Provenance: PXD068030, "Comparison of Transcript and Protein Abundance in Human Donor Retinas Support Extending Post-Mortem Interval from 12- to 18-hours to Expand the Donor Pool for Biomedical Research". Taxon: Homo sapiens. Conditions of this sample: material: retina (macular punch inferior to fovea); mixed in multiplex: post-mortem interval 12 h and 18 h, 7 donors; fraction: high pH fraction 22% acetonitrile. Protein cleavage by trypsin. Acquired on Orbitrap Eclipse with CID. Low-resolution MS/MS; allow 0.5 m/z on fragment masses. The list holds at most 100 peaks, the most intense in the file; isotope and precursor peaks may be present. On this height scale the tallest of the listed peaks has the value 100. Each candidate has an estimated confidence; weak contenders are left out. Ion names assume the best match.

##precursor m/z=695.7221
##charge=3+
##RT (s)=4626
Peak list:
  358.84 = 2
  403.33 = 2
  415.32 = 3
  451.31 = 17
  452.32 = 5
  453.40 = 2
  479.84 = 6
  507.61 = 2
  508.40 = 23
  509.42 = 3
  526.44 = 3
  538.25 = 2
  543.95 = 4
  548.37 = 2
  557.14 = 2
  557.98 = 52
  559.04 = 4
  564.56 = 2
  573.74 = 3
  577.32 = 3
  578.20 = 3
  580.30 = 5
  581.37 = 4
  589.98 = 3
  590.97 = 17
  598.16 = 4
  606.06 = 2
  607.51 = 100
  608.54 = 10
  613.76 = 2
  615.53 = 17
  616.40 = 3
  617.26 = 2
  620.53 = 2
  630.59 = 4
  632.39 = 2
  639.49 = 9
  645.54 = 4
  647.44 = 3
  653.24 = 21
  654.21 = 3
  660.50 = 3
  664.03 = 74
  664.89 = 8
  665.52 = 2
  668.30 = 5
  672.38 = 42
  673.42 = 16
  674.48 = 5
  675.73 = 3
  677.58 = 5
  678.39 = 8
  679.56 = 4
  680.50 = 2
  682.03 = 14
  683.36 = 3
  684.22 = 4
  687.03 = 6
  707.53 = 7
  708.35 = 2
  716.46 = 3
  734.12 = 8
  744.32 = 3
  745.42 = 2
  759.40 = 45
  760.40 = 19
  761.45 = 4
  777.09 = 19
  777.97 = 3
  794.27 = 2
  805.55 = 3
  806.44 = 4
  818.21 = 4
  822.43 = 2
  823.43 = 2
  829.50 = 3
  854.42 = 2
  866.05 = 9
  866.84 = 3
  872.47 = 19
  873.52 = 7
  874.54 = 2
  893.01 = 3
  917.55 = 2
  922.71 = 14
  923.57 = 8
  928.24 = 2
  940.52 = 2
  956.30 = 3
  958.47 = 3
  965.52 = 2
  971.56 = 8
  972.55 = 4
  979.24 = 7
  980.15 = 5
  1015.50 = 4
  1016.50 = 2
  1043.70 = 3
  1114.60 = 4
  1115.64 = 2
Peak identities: 672.38 [y6], 759.40 [y7 +S], 872.47 [y8 +L], 971.56 [y9 +V], 716.46 [b4], 829.50 [b5 +L], 958.47 [b6 +E], 1015.50 [b7 +G], 508.40 [b7 2+], 1114.60 [b8 +V], 557.98 [b8 2+], 607.51 [b9 2+ +V], 664.03 [b10 2+ +L], 673.42 [y6 isotope], 760.40 [y7 isotope], 873.52 [y8 isotope], 972.55 [y9 isotope], 1016.50 [b7 isotope], 1115.64 [b8 isotope]
Interpretation: [TMTpro]-PQDALEGVVLSPSLEAR
How sure: secure, 99%
Calculated monoisotopic mass: 2084.1438 Da
Precursor mass error: +0.3 ppm
Share of listed intensity explained: 53%
Cleavages seen: 8 of 16
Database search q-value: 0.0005
Neutral mass: 2084.144 Da
Order not fixed by the main ion series: P1-A4, P12-R17